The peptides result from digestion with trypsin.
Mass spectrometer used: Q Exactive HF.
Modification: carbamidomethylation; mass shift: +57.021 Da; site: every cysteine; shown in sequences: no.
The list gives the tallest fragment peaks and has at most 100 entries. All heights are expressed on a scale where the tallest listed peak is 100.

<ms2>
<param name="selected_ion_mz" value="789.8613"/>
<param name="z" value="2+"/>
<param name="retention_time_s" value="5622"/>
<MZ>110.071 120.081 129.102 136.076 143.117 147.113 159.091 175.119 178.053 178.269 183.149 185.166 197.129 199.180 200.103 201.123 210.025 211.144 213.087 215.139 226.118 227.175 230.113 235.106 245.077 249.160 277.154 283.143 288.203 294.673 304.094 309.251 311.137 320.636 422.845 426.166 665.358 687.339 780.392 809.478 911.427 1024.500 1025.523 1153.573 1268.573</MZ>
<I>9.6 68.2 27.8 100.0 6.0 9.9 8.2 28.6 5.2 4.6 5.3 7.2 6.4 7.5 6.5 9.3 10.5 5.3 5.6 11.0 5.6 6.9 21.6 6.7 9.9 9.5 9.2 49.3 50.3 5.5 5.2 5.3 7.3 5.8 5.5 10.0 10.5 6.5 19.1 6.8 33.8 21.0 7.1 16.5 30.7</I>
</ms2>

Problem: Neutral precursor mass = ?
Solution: M = (m/z − 1.00728) × 2 = 1577.708 Da.

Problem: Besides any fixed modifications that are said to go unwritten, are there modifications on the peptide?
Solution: Nope.

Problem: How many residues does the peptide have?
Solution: 12 residues in total.

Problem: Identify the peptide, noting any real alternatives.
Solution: YFDELMDVYDLR, almost certain, 99%

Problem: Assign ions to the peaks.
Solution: 136.08 (Y immonium), 120.08 (F immonium), 288.20 (y2), 283.14 (a2), 911.43 (y7), 1268.57 (y10), 175.12 (y1), 1024.50 (y8), 780.39 (y6), 1153.57 (y9), 665.36 (y5), 426.17 (b3), 245.08 (internal DE), 311.14 (b2)

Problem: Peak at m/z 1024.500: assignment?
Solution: m/z 1024.500 corresponds to y8, i.e. the last 8 residues (LMDVYDLR), charge 1+.

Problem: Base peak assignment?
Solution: mz=136.076; ion=Y immonium; description=the immonium ion of tyrosine

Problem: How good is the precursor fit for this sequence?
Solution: The calculated m/z equals 789.8609; accordingly, the error equals +0.5 ppm.

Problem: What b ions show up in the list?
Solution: b2 and b3.